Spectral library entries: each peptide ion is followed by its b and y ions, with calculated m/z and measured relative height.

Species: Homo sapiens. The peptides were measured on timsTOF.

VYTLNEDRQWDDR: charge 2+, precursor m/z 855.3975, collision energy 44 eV
1420.649 : 22 [b11]
991.484 : 46 [b8]
720.356 : 36 [b6]
719.311 : 60 [y5]
591.252 : 9 [y4]
477.271 : 81 [b4]
405.173 : 91 [y3]
290.146 : 100 [y2]
263.139 : 60 [b2]

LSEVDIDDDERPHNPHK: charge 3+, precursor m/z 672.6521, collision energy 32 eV
1472.688 : 16 [y12]
1359.604 : 11 [y11]
1129.550 : 12 [y9]
1014.523 : 8 [y8]
1002.426 : 2 [b9]
951.932 : 100 [y16++]
908.416 : 51 [y15++]
885.480 : 9 [y7]
843.895 : 58 [y14++]
818.366 : 16 [b14++]
794.361 : 93 [y13++]
761.344 : 19 [b13++]
736.847 : 36 [y12++]
729.379 : 9 [y6]
680.305 : 37 [y11++]
657.345 : 14 [b6]
632.326 : 9 [y5]
622.792 : 25 [y10++]
565.279 : 13 [y9++]
544.261 : 12 [b5]
507.765 : 24 [y8++]
495.267 : 12 [y4]
429.234 : 11 [b4]
381.224 : 4 [y3]
330.166 : 20 [b3]
201.123 : 6 [b2]

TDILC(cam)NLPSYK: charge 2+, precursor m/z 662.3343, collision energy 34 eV
1107.587 : 58 [y9]
994.503 : 57 [y8]
881.419 : 26 [y7]
830.408 : 61 [b7]
721.388 : 8 [y6]
607.345 : 79 [y5]
494.261 : 58 [y4]
443.250 : 83 [b4]
217.082 : 100 [b2]

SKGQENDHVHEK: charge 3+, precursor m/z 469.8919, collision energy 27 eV
764.369 : 99 [y6]
660.818 : 93 [y11++]
649.342 : 33 [y5]
596.771 : 71 [y10++]
568.260 : 48 [y9++]
498.231 : 86 [b9++]
413.214 : 31 [y3]
325.174 : 100 [y5++]

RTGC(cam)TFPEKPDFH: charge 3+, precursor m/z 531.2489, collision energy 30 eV
1077.515 : 5 [b9]
869.415 : 20 [y7]
723.324 : 24 [b6]
645.301 : 42 [b11++]
643.320 : 100 [y5]
639.285 : 38 [y10++]
576.256 : 44 [b5]
559.269 : 45 [y9++]
515.225 : 44 [y4]
475.213 : 34 [b8++]
475.208 : 33 [b4]
435.211 : 80 [y7++]
418.172 : 11 [y3]
315.178 : 43 [b3]

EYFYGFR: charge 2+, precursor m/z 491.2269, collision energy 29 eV
852.404 : 72 [y6]
689.341 : 88 [y5]
542.272 : 100 [y4]
379.209 : 67 [y3]
322.187 : 47 [y2]
293.113 : 65 [b2]

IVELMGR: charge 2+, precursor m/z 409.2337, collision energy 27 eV
704.376 : 38 [y6]
605.308 : 100 [y5]
586.327 : 11 [b5]
476.265 : 46 [y4]
363.181 : 25 [y3]
342.202 : 11 [b3]

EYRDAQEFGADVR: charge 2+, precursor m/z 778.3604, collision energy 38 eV
1282.533 : 31 [b11]
1167.506 : 29 [b10]
992.480 : 31 [y9]
921.442 : 23 [y8]
793.384 : 31 [y7]
763.337 : 100 [b6]
635.278 : 56 [b5]
564.241 : 32 [b4]
460.251 : 31 [y4]
293.113 : 57 [b2]
274.187 : 40 [y2]

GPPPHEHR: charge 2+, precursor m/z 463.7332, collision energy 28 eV
772.385 : 67 [y6]
752.347 : 35 [b7]
675.332 : 100 [y5]
578.279 : 42 [y4]
486.246 : 59 [b5]
441.220 : 33 [y3]
349.187 : 34 [b4]

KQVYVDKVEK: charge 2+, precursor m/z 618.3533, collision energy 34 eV
1107.604 : 7 [y9]
1089.594 : 10 [b9]
979.546 : 31 [y8]
960.551 : 5 [b8]
880.477 : 34 [y7]
861.483 : 12 [b7]
733.388 : 30 [b6]
717.414 : 23 [y6]
618.361 : 100 [b5]
618.346 : 76 [y5]
519.293 : 31 [b4]
503.319 : 29 [y4]
375.224 : 14 [y3]
356.229 : 33 [b3]
276.155 : 15 [y2]
257.161 : 20 [b2]

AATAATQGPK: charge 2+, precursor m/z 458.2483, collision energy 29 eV
844.452 : 8 [y9]
773.415 : 64 [y8]
386.203 : 50 [b5]
301.187 : 100 [y3]
244.166 : 95 [y2]

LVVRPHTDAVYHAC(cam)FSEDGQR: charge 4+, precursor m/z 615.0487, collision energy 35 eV
1206.496 : 32 [y10]
1069.437 : 73 [y9]
998.400 : 75 [y8]
995.429 : 100 [y17++]
878.373 : 74 [y15++]
838.369 : 41 [y7]
702.441 : 45 [b6]
691.301 : 8 [y6]
604.269 : 74 [y5]
603.751 : 65 [y10++]
495.280 : 47 [b9++]
475.226 : 54 [y4]
468.329 : 43 [b4]
360.199 : 10 [y3]
346.154 : 20 [y6++]

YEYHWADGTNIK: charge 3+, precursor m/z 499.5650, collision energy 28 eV
1022.400 : 30 [b8]
904.452 : 31 [y8]
850.352 : 25 [b6]
718.373 : 35 [y7]
675.791 : 47 [b11++]
667.312 : 66 [y11++]
647.336 : 57 [y6]
619.249 : 44 [b10++]
602.791 : 46 [y10++]
593.235 : 43 [b4]
532.309 : 46 [y5]
521.259 : 100 [y9++]
475.287 : 22 [y4]
293.113 : 66 [b2]